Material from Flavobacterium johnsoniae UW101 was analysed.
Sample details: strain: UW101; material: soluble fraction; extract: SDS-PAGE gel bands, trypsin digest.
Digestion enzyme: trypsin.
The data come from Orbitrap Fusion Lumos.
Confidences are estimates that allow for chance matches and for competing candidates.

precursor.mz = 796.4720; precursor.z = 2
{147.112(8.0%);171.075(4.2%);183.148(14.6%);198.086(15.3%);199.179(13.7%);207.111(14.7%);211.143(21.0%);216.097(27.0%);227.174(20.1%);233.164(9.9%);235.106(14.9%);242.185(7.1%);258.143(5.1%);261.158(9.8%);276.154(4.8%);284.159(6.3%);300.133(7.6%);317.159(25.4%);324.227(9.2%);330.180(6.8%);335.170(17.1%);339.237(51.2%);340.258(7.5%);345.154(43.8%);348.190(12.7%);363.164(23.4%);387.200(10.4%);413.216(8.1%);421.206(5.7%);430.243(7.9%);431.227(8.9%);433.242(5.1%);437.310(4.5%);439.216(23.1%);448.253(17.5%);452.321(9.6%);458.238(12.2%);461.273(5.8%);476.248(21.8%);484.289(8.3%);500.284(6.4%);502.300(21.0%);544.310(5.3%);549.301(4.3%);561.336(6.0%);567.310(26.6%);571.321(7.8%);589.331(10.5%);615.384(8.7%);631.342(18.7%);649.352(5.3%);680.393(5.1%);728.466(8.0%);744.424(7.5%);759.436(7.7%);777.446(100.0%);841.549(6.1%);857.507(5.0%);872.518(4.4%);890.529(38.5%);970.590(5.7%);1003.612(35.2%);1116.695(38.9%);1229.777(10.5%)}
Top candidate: GASFIIILPLKYEK, 99%
Precursor mass error: -5.7 ppm
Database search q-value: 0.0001
Taxon: Flavobacterium johnsoniae
Stretches of unproven order: G1-S3
Assigned peaks: y1 at 147.112; int LP-CO at 183.148; b3-H2O at 198.086; int II-CO at 199.179; int SF-CO at 207.111; int LP at 211.143; b3 at 216.097; int II at 227.174; int FI-CO at 233.164; int SF at 235.106; int LK at 242.185; y2-H2O at 258.143; int FI at 261.158; y2 at 276.154; int ILP at 324.227; int SFI-H2O at 330.180; a4 at 335.170; int PLK at 339.237; int III at 340.258; b4-H2O at 345.154; int SFI at 348.190; b4 at 363.164; y3-H2O at 421.206; int IILP at 437.310; y3 at 439.216; a5 at 448.253; int LPLK at 452.321; b5-H2O at 458.238; int SFII at 461.273; b5 at 476.248; int PLKY at 502.300; y4-H2O at 549.301; a6 at 561.336; y4 at 567.310; b6-H2O at 571.321; b6 at 589.331; int PLKYE at 631.342; y5 at 680.393; y6-H2O at 759.436; y6 at 777.446; y7-H2O at 872.518; y7 at 890.529; y8 at 1003.612; y9 at 1116.695; y10 at 1229.777